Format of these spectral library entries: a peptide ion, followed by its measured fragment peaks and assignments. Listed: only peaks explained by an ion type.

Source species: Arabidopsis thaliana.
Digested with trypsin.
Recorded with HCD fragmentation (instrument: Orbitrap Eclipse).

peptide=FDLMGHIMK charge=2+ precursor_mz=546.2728
84.081 4 imm. K-NH3
86.097 42 imm. L/I
104.054 5 imm. M
110.072 7 imm. H
120.082 100 imm. F
129.103 7 y1-H2O
130.087 7 y1-NH3
147.114 11 y1
195.089 6 int GH
235.111 25 a2
263.106 37 b2
278.157 9 y2
308.176 12 int GHI
326.132 9 int MGH
376.191 10 b3
391.241 6 y3
415.228 8 y7²⁺
439.218 17 int LMGH
472.743 3 y8²⁺
528.301 6 y4
585.326 32 y5
701.309 5 b6
716.369 39 y6
829.453 29 y7
944.482 22 y8
Est. probability: 0.99

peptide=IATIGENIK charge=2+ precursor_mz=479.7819
84.044 5 imm. E-H2O
84.080 7 imm. K-NH3
86.096 100 imm. L/I
129.102 5 y1-H2O
147.112 5 y1
157.133 36 a2
185.128 29 b2
187.070 3 int GE
187.144 25 int TI-CO
197.128 8 int TI-H2O
215.140 3 int TI
260.196 4 y2
268.165 7 b3-H2O
286.176 7 b3
301.114 14 int GEN
374.240 11 y3
560.303 54 y5
673.385 17 y6
774.434 34 y7
827.463 9 y8-H2O
845.474 18 y8
Est. probability: 0.99